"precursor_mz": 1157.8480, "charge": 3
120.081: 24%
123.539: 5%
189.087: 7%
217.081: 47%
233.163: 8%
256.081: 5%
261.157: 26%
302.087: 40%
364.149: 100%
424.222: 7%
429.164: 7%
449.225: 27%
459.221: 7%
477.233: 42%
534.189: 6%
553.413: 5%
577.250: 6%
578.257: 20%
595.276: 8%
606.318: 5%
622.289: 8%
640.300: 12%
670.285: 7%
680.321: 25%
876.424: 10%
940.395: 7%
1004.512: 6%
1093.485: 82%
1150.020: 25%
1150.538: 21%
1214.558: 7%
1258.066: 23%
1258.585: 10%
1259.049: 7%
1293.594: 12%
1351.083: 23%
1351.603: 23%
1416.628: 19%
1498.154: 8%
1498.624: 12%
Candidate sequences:
- SEFLYMDASELPSEDDQFEAYKQAVEGMGGK: 99%
PTMs: none; Elemental formula: C151H223N35O55S2; Matched intensity: 76%; Cleavages seen: 15 of 30; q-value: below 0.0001; Protein: Phosphoenolpyruvate-protein phosphotransferase (BSQ49_08745, A0A3Q8CYZ1); Taxon: Liquorilactobacillus hordei; Residues whose order the peaks leave open: S1-E2, P12-Y21, Q23-V25, G27-M28, G29-K31
Ions assigned:
364.15	b3
1093.49	y20²⁺
217.08	b2
477.23	b4
449.23	y5
261.16	y3
1150.02	y21²⁺
120.08	immonium F
1351.08	y25²⁺
1258.07	y23²⁺
1150.54	y11-NH3
578.26	y6
1416.63	y26²⁺
1293.59	y24²⁺
640.30	b5
876.42	y9
622.29	b5-H2O
1498.15	y27²⁺
429.16	internal-PSED
1214.56	y22²⁺
459.22	b4-H2O
424.22	internal-FLY
189.09	a2
1004.51	y10

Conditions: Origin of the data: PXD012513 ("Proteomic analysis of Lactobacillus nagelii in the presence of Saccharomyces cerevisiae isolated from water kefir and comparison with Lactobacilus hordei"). Digest: trypsin. Run on Q Exactive HF, fragmented with HCD.